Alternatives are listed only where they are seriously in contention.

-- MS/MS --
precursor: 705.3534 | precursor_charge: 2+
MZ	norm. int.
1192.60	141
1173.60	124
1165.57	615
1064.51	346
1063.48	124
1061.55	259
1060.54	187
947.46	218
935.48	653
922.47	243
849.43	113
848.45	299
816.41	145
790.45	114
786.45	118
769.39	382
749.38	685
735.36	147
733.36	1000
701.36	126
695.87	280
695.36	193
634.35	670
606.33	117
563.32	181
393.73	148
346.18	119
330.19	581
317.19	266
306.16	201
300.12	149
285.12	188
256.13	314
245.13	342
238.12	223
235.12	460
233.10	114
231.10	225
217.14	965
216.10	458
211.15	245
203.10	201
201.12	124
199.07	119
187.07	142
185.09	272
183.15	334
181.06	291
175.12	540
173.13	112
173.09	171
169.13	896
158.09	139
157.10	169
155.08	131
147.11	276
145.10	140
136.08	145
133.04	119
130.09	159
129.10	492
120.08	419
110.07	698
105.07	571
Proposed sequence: IMTESVDASTISR
How sure: almost certain
Molecular formula: C57H100N16O23S
Monoisotopic mass: 1408.6868 Da
Mass error: +3.9 ppm
Intensity explained: 29%
Taxon: Neurospora crassa
Observed mass: 1408.692 Da
Order taken from the database: I1-M2, S9-S12
Fragment assignments: y1-NH3 = 158.09, y1 = 175.12, a2 = 217.14, b2 = 245.13, b3 = 346.18, y5 = 563.32, y6 = 634.35, y7 = 749.38, y8 = 848.45, y9 = 935.48, y10 = 1064.51, y11 = 1165.57

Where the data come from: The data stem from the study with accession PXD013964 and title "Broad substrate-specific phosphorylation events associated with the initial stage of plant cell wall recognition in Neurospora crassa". Species sampled: Neurospora crassa. Sample details: strain: FGSC 2489; genotype: wild type; medium: Vogel's salts, pre-grown on 2% sucrose; treatment: D-xylose; dose: 2 mM; time: 2 minute. Digestion of the proteins employed trypsin. The spectra were recorded on Q Exactive.